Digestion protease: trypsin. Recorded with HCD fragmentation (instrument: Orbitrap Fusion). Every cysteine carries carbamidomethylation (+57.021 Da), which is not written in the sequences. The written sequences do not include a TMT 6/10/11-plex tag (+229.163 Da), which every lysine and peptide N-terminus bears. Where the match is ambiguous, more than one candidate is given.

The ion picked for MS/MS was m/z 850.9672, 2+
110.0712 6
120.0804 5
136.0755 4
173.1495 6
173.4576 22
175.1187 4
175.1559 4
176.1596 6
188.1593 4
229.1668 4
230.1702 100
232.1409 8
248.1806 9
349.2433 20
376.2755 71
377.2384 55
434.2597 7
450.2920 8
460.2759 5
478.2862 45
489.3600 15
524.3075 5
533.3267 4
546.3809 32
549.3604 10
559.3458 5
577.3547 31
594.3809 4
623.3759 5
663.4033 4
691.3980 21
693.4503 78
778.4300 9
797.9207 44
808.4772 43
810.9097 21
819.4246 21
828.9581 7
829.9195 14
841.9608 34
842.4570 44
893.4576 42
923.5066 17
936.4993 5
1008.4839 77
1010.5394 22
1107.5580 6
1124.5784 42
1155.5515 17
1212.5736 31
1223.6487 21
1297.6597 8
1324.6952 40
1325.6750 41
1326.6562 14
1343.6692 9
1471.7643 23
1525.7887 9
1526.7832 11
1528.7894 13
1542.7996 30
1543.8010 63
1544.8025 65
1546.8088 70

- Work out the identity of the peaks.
  376.28: y1 +K, 489.36: y2 +I, 546.38: y3 +G, 693.45: y4 +F, 808.48: y5 +D, 923.51: y6 +D, 1010.54: y7 +S, 1124.58: y8 +N, 1223.65: y9 +V, 1324.70: y10 +T, 377.24: b1 +F, 478.29: b2 +T, 577.35: b3 +V, 691.40: b4 +N, 778.43: b5 +S, 893.46: b6 +D, 1008.48: b7 +D, 1155.55: b8 +F, 1212.57: b9 +G, 1107.56: y8-17, 460.28: b2-18, 559.35: b3-18, 349.24: a1, 450.29: a2, 549.36: a3, 663.40: a4, 841.96: precursor-18^2, 842.46: precursor-17^2, 120.08: imm(F), 230.17: tag ion

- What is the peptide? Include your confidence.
  FTVNSDDFGIK [99%]

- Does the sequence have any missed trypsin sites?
  The peptide contains none.

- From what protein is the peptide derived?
  WD repeat-containing protein 64 (WDR64, B1ANS9), residues 240 to 250.

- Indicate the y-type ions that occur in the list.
  y1, y2, y3, y4, y5, y6, y7, y8, y9 and y10.